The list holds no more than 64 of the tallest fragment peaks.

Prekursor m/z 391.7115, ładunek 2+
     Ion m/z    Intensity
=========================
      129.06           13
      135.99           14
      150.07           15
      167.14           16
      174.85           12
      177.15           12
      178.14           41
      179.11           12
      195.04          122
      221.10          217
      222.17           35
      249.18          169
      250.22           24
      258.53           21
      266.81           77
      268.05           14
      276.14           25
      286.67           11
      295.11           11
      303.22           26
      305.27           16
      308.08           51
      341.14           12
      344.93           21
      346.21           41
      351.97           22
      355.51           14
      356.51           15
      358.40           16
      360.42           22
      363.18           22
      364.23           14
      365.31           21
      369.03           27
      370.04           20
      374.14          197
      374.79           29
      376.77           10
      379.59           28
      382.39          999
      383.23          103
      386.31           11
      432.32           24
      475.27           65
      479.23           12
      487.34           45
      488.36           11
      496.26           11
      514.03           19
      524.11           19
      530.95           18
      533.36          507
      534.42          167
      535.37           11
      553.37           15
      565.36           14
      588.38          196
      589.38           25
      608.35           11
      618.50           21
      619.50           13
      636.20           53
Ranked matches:
1) (+57.02)-HLEAGAK [possible, 40%]
2) (+57.02)-HIEAGAK [possible, 40%]
3) H(+57.02)LEAGAK [unlikely, 10%]
Neutral mass: 781.408 Da
Assignments for the leading candidate:
| m/z | ion |
|---|---|
| 195.04 | b(1) |
| 308.08 | b(2) |
| 346.21 | y(4) |
| 382.39 | precursor-H2O^2 |
| 475.27 | y(5) |
| 588.38 | y(6) |
| 589.38 | y(6)+i |
| 636.20 | b(6) |

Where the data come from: organism=Bacillus subtilis subsp. subtilis str. 168. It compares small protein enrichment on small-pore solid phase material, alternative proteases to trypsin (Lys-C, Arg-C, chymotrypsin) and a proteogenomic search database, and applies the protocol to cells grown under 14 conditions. Sample details: strain: 168 trp+; material: cells; extract: trypsin digest; method: LTQ Orbitrap Elite, CID. The digesting enzyme was trypsin. The data were collected using CID fragmentation. Expect fragment mass errors of up to 0.5 m/z.